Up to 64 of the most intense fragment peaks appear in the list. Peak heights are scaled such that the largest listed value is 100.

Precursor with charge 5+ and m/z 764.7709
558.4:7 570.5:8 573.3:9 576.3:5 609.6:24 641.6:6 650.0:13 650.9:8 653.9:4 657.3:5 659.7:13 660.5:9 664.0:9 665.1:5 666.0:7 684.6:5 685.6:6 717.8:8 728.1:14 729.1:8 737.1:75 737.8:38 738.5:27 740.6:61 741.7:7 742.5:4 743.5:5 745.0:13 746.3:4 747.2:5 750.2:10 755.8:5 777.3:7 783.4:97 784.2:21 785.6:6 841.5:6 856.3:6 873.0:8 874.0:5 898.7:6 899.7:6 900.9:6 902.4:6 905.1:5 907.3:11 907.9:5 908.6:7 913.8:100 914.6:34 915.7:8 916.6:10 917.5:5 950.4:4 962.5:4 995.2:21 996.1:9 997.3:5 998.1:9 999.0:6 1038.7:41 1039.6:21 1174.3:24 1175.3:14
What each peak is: 750.2 = y13^2+, 913.8 = y16^2+ +PTE, 609.6 = y16^3+, 995.2 = y17^2+ +Y, 664.0 = y17^3+, 1038.7 = y18^2+ +S, 1174.3 = y20^2+ +PC[+71.0371], 783.4 = y20^3+, 650.0 = b11^2+, 737.1 = b12^2+ +C[+71.0371], 660.5 = y5-H2O
Candidates, best first: {"YMHKVINDLPSC[+71.0371]PC[+71.0371]SYPTEVAYSTADIFDRIK at M+1": "moderate, 75%", "YMHKVIN[+0.9840]DLPSC[+71.0371]PC[+71.0371]SYPTEVAYSTADIFDRIK": "very weak, 5%"}
Measured neutral mass: 3818.818 Da (M+1 peak)

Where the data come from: In terms of species, the sample is from Mus musculus. Recorded for this sample: material: purified recombinant protein (ISM1-His); genotype: recombinant His-tagged Ism1; method: LC-MS, 6220 time-of-flight. The protease here was trypsin. Ions fragmented via CID. Low-resolution MS/MS; allow 0.5 m/z on fragment masses.